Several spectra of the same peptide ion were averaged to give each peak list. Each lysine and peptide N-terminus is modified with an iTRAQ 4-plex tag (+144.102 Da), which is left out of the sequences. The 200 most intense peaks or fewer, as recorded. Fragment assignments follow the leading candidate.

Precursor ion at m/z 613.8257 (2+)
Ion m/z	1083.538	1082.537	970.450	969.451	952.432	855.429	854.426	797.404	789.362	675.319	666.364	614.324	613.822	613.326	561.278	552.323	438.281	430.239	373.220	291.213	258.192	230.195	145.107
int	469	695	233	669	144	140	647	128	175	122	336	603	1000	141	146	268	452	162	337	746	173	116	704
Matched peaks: 291.213 (y1) | 438.281 (y2) | 552.323 (y3) | 666.364 (y4) | 797.404 (y5) | 854.426 (y6) | 969.451 (y7) | 258.192 (b1) | 373.220 (b2) | 430.239 (b3) | 561.278 (b4) | 675.319 (b5) | 789.362 (b6) | 952.432 (y7-NH3) | 230.195 (a1) | 613.822 (p++) | 145.107 (intact tag) | 614.324 (p++ isotope) | 855.429 (y6 isotope) | 970.450 (y7 isotope)
Interpretation: IDGMNNFK
Estimated confidence: 99%
Also possible: none
Chemical formula: C48[13C]6H87N13[15N]2O15S | Theoretical neutral mass: 1225.6369 Da | Share of listed intensity explained: 85% | Protein's organism: Plasmodium falciparum

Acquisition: The sample was sourced from Plasmodium falciparum. The data were collected using HCD fragmentation.